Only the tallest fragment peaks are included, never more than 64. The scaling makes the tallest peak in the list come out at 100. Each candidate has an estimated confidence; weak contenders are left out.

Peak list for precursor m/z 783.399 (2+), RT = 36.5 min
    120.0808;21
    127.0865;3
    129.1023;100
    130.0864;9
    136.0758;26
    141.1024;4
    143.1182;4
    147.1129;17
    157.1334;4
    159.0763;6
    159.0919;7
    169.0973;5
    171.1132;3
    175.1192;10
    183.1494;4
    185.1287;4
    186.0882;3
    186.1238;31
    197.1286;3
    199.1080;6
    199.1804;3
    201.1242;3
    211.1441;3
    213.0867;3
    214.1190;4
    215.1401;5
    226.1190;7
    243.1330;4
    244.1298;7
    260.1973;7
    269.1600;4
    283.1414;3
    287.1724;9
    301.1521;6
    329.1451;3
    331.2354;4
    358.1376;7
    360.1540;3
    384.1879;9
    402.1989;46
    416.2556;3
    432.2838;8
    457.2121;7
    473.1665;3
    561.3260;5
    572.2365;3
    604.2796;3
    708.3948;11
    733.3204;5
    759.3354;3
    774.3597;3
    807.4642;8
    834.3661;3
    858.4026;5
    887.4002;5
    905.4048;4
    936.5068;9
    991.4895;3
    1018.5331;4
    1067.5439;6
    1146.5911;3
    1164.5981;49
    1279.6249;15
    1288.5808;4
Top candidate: TGKDPMEVFETALK - near certain
Modifications: none
Elemental formula: C69H112N16O23S
Monoisotopic mass: 1564.7807 Da
Intensity explained: 74%
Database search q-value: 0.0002
Neutral mass: 1564.783 Da
Fragment annotation:
    120.0808;21 = immonium F
    127.0865;3 = none
    129.1023;100 = y1-H2O
    130.0864;9 = y1-NH3
    136.0758;26 = none
    141.1024;4 = none
    143.1182;4 = none
    147.1129;17 = y1
    157.1334;4 = int(AL-CO)
    159.0763;6 = b2
    159.0919;7 = none
    169.0973;5 = none
    171.1132;3 = none
    175.1192;10 = none
    183.1494;4 = none
    185.1287;4 = int(AL)
    186.0882;3 = none
    186.1238;31 = int(GK)
    197.1286;3 = none
    199.1080;6 = none
    199.1804;3 = none
    201.1242;3 = none
    211.1441;3 = none
    213.0867;3 = int(DP)
    214.1190;4 = none
    215.1401;5 = none
    226.1190;7 = none
    243.1330;4 = none
    244.1298;7 = int(KD)
    260.1973;7 = y2
    269.1600;4 = b3-H2O
    283.1414;3 = none
    287.1724;9 = b3
    301.1521;6 = int(GKD)
    329.1451;3 = none
    331.2354;4 = y3
    358.1376;7 = none
    360.1540;3 = none
    384.1879;9 = b4-H2O
    402.1989;46 = b4
    416.2556;3 = none
    432.2838;8 = y4
    457.2121;7 = int(PMEV)
    473.1665;3 = none
    561.3260;5 = y5
    572.2365;3 = none
    604.2796;3 = int(PMEVF)
    708.3948;11 = y6
    733.3204;5 = int(PMEVFE)
    759.3354;3 = b7
    774.3597;3 = none
    807.4642;8 = y7
    834.3661;3 = none
    858.4026;5 = b8
    887.4002;5 = none
    905.4048;4 = none
    936.5068;9 = y8
    991.4895;3 = none
    1018.5331;4 = none
    1067.5439;6 = y9
    1146.5911;3 = y10-H2O
    1164.5981;49 = y10
    1279.6249;15 = y11
    1288.5808;4 = b12-H2O

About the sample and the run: Proteins were digested with trypsin. Tandem mass spectra were obtained on Q Exactive HF by means of HCD fragmentation.